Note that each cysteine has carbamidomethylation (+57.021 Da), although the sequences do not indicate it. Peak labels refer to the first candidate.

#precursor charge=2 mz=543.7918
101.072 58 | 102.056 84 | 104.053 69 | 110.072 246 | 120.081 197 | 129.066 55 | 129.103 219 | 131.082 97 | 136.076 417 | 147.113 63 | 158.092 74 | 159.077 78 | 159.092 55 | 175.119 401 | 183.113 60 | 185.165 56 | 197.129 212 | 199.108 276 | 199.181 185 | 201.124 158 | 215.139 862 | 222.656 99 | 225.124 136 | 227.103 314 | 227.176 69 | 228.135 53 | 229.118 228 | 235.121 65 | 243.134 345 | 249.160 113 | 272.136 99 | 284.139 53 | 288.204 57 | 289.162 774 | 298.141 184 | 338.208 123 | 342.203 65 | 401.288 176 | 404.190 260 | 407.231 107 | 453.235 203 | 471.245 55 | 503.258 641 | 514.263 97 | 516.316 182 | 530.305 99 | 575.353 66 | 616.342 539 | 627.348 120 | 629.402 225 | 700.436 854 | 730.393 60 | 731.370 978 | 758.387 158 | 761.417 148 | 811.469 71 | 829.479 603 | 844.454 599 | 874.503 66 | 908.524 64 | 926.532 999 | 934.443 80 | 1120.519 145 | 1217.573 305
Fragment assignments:
102.056	a1
158.092	y1-NH3
175.119	y1
199.181	LL-CO internal
201.124	LD-CO internal
215.139	a2
225.124	b2-H2O
227.176	LL internal
229.118	LD internal
243.134	b2
272.136	y2-NH3
289.162	y2
338.208	b3-H2O
342.203	LLD internal
404.190	y3
453.235	b4-H2O
471.245	b4
503.258	y4
616.342	y5
731.370	y6
844.454	y7
Matches:
1. ELLDIVDNR: very high
Mods: none | Chemical formula: C46H79N13O17 | Monoisotopic mass: 1085.5717 Da | Error: -2.4 ppm | Bond coverage: 7 of 8 | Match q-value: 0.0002 | Protein match: ATP-dependent DEAD/H RNA helicase, putative (Tb03.48O8.220, Q582X2) | Order not fixed by the main ion series: E1-L2

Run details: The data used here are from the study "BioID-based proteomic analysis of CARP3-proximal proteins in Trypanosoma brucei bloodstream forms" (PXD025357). The material is from Trypanosoma brucei. Sample conditions: material: cells; time: bloodstream form. Enzyme used for proteolysis: trypsin. MS/MS acquired on Q Exactive. These are deconvoluted peaks, so an ion of higher charge, the precursor included, can appear at its 1+ m/z.